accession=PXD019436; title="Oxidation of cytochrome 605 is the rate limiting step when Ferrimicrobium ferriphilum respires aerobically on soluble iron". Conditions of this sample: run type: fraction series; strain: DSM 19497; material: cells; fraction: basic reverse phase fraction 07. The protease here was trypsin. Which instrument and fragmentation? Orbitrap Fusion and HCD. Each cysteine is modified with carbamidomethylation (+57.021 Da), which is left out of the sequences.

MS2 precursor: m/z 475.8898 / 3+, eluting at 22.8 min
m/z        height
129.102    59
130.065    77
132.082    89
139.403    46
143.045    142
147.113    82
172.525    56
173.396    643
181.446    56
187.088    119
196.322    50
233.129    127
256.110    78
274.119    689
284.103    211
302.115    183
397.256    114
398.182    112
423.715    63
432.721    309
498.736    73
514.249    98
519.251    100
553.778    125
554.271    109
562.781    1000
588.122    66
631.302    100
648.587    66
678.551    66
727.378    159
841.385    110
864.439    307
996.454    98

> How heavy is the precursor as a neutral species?
That works out to 1424.648 Da: (m/z − 1.00728) × 3.

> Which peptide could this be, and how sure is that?
DWPYHQSDLHK
Estimated probability: 0.99
Lower-ranked matches: none

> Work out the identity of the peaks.
y1-H2O = 129.102 | y1 = 147.113 | a2 = 274.119 | b2-H2O = 284.103 | b2 = 302.115 | y3 = 397.256 | internal PYH = 398.182 | y7-H2O²⁺ = 423.715 | y7²⁺ = 432.721 | y8²⁺ = 514.249 | y9-H2O²⁺ = 553.778 | y9-NH3²⁺ = 554.271 | y9²⁺ = 562.781 | y6 = 727.378 | y7 = 864.439

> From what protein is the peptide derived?
Adenylosuccinate synthetase (purA, A0A0D8FY96), residues 356 to 366.

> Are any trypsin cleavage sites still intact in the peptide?
No missed cleavages.